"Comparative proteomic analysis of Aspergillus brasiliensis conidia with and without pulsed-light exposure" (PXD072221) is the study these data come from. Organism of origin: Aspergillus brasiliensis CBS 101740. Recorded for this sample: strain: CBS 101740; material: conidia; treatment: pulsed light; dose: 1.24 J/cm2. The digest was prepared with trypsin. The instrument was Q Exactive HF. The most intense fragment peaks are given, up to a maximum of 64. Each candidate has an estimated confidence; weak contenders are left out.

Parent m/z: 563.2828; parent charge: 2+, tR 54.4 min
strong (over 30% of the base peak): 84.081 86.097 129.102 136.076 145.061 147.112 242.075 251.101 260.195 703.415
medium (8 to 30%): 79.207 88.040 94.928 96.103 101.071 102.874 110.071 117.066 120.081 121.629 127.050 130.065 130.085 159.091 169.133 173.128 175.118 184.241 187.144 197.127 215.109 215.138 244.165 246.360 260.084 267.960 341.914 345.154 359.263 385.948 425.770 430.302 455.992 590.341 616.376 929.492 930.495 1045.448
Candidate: GSDYSWAVLK
ID confidence: very strong, 99%
Other possibilities: -
Modifications: none
Molecular formula: C52H76N12O16
Calculated monoisotopic mass: 1124.5502 Da
Mass error: +0.7 ppm
Bond coverage: 8 of 9
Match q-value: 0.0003
From protein: Nephrocystin 3-like N-terminal domain-containing protein (ASPBRDRAFT_162737, A0A1L9U5M6)
Location: 1122-1131
Species: Aspergillus brasiliensis
Assigned peaks: 147.112 -> y1; 260.195 -> y2; 359.263 -> y3; 430.302 -> y4; 616.376 -> y5; 703.415 -> y6; 145.061 -> b2; 260.084 -> b3; 129.102 -> y1-H2O; 130.085 -> y1-NH3; 127.050 -> b2-H2O; 242.075 -> b3-H2O; 117.066 -> a2; 251.101 -> int(YS); 345.154 -> int(SWA); 84.081 -> imm. K-NH3; 86.097 -> imm. L/I; 88.040 -> imm. D; 136.076 -> imm. Y; 159.091 -> imm. W